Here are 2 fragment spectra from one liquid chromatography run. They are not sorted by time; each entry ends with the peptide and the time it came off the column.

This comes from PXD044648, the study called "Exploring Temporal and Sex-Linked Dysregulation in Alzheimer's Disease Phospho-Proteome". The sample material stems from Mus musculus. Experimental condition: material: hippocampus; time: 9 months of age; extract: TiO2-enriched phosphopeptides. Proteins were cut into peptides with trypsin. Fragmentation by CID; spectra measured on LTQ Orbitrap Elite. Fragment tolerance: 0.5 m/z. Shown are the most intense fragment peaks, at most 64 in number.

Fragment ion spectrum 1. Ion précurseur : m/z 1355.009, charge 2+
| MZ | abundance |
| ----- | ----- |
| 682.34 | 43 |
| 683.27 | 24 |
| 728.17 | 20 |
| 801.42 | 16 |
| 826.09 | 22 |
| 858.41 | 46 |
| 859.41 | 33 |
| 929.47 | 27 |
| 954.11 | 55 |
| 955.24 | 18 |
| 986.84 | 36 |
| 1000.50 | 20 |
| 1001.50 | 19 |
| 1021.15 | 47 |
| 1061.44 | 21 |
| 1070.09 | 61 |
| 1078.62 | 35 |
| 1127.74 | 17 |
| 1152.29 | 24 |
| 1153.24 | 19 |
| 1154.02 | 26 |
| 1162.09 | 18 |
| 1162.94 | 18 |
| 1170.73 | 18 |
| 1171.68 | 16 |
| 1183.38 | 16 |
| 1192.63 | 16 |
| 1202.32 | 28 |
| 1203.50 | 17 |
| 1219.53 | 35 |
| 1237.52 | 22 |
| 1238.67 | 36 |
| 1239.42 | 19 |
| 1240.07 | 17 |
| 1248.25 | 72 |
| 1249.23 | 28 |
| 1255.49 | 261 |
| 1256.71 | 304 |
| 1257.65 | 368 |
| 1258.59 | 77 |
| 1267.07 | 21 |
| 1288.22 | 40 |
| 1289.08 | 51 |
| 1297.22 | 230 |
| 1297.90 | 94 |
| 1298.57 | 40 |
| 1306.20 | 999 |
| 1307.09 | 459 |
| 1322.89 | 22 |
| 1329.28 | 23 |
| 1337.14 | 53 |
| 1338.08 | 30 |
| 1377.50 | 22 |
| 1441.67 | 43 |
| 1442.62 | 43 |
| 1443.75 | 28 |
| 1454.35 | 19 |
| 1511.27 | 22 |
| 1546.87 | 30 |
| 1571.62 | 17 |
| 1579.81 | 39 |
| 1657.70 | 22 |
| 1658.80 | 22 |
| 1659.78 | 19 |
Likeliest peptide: (ac)-MDS(ph)DS(ph)GEQSEGEPGTAAGPHVFSSK
Est. probability: 0.95
Matched peaks: 1306.20 is parent-H3PO4++, 1255.49 is y13, 1297.22 is a11, 1070.09 is y21++, 954.11 is b8-H3PO4, 858.41 is y8, 1441.67 is y15, 1442.62 is y15 isotope, 1078.62 is y22-H3PO4++, 1219.53 is y24-H3PO4++, 929.47 is y9, 1658.80 is y17 isotope, 1657.70 is y17, 826.09 is b7-H3PO4, 1237.52 is y13-H2O, 1000.50 is y10, 1454.35 is b12, 955.24 is b8-H3PO4 isotope, 801.42 is y7
Retention time: 64.0 min

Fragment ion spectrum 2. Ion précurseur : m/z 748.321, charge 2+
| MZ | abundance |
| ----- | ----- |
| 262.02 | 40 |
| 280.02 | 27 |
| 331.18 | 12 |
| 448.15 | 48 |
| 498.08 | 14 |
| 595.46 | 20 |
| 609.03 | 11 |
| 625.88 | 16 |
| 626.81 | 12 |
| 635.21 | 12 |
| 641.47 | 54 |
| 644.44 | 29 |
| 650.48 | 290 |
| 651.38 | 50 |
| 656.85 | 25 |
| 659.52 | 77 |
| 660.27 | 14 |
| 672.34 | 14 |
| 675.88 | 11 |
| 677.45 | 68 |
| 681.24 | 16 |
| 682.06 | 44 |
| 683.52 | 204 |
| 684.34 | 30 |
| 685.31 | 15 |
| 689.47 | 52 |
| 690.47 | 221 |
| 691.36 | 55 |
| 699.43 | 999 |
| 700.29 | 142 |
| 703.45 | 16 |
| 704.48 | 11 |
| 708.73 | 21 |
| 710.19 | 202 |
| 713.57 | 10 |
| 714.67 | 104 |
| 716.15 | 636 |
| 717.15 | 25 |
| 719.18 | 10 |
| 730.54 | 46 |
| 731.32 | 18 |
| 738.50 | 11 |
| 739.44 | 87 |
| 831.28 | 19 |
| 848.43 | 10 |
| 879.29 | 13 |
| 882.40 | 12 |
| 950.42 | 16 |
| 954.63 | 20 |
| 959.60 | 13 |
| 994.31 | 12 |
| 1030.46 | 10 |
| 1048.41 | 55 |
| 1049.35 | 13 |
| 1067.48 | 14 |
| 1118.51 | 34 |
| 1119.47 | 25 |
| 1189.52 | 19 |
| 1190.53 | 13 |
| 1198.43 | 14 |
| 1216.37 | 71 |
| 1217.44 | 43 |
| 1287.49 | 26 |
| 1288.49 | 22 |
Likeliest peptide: HAAPAPSAKS(ph)S(ph)PSK
Est. probability: 0.85
Not ruled out: HAAPAPS(ph)AKSS(ph)PSK, probability 0.10
Localization is not certain.
Matched peaks for the first candidate: 699.43 is parent-H3PO4++, 739.44 is parent-H2O++, 1216.37 is y11, 1048.41 is y9, 448.15 is b5, 1217.44 is y11 isotope, 262.02 is b3-H2O, 1118.51 is y11-H3PO4, 644.44 is y12++, 280.02 is b3, 1287.49 is y12, 1288.49 is y12 isotope, 595.46 is y12-H3PO4++, 1189.52 is y12-H3PO4, 950.42 is y9-H3PO4, 1067.48 is b11-H3PO4, 1190.53 is y12-H3PO4 isotope, 1049.35 is y9 isotope
Retention time: 32.5 min